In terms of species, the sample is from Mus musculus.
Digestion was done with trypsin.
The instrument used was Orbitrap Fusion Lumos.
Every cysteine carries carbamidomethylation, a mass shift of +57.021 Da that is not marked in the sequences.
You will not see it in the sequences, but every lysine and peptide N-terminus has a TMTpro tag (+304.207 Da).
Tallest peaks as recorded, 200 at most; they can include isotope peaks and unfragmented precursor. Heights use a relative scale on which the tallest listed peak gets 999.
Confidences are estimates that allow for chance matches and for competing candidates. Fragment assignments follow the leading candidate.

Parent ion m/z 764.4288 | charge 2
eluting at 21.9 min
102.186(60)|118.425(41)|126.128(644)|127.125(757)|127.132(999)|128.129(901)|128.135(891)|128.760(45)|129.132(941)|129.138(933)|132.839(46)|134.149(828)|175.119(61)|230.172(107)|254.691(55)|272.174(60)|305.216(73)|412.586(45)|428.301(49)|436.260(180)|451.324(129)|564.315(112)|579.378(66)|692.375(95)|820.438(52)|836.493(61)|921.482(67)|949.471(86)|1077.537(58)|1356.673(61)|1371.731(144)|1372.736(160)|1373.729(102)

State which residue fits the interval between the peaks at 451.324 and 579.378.
The spacing comes out at 128.054. That corresponds to glutamine (Q), residue mass 128.059.

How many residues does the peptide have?
7 residues long.

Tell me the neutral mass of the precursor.
Subtract 1.00728 from the m/z and multiply the result by 2: 1526.843 Da.

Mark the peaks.
451.324 [y1], 579.378 [y2], 836.493 [y4], 436.260 [b1], 564.315 [b2], 692.375 [b3], 820.438 [b4], 949.471 [b5], 1077.537 [b6], 921.482 [a5], 305.216 [tag ion], 126.128 [reporter ion], 127.125 [reporter ion], 127.132 [reporter ion], 128.129 [reporter ion], 128.135 [reporter ion], 129.132 [reporter ion], 129.138 [reporter ion], 134.149 [reporter ion]

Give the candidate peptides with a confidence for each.
#1 MQQQEQK, probability 99%